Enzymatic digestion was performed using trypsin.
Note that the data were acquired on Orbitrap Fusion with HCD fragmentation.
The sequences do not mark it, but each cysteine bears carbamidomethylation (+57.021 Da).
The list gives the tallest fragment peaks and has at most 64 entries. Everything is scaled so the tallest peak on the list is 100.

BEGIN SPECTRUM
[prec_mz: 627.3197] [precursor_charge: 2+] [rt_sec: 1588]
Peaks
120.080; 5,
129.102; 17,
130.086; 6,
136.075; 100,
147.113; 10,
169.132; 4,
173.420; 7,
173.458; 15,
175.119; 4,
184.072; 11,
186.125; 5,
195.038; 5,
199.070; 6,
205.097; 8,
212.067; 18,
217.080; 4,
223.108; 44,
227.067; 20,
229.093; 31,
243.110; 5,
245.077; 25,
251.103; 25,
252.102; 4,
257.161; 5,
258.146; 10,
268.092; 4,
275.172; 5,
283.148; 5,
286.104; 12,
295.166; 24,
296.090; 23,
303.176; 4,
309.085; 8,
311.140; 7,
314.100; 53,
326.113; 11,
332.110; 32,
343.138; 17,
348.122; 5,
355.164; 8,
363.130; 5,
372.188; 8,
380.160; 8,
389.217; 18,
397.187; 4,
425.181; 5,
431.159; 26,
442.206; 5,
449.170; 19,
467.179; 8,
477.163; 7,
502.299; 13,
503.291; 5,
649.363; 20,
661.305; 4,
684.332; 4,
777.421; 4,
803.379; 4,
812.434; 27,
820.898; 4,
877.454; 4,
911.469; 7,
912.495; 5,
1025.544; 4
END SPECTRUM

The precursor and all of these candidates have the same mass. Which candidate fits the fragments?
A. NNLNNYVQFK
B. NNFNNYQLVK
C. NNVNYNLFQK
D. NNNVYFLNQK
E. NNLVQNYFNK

The answer is D, NNNVYFLNQK. Ion matches (b and y): 3 for A, 3 for B, 7 for C, 10 for D and 3 for E.

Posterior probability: 99%
Labelled peaks: immonium F (120.080), y1-18 (129.102), y1-17 (130.086), immonium Y (136.075), y1 (147.113), b2-17 (212.067), b2 (229.093), y2-18 (257.161), y2-17 (258.146), y2 (275.172), b3-17 (326.113), b3 (343.138), y3-17 (372.188), y3 (389.217), b4-17 (425.181), b4 (442.206), y4 (502.299), y5 (649.363), y6 (812.434), y8 (1025.544)